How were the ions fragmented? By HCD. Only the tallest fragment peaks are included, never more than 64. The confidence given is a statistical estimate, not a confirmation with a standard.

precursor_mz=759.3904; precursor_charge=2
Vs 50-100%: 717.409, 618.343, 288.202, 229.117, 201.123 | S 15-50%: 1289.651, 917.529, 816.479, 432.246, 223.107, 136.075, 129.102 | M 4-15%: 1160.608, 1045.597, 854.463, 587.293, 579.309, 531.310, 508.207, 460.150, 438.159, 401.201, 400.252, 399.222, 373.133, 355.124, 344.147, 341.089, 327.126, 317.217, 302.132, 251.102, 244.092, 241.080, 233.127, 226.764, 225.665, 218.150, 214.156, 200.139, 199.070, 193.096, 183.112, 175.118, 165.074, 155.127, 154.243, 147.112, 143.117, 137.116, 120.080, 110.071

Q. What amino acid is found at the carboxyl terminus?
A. Lysine, K.

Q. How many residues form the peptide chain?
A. 14 amino acid residues.

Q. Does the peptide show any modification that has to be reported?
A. No, none.

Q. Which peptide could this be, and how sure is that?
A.
  VEEDQTVVSVDVAK (confidence 0.99)

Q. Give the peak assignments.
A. y1-18 = 129.102, y1 = 147.112, y2-18 = 200.139, a2 = 201.123, y2 = 218.150, b2 = 229.117, DQ internal = 244.092, SVD internal = 302.132, y3 = 317.217, EDQ-18 internal = 355.124, EDQ internal = 373.133, VSVD internal = 401.201, y4 = 432.246, y5 = 531.310, y6 = 618.343, y7 = 717.409, y8 = 816.479, y9 = 917.529, y11 = 1160.608, y12 = 1289.651

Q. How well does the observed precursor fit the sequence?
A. The theoretical value, m/z 759.3883, yields a relative error of +2.8 ppm.

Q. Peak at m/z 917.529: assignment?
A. The ion observed at m/z 917.529 is y9. It represents the last 9 residues (TVVSVDVAK), charge 1+.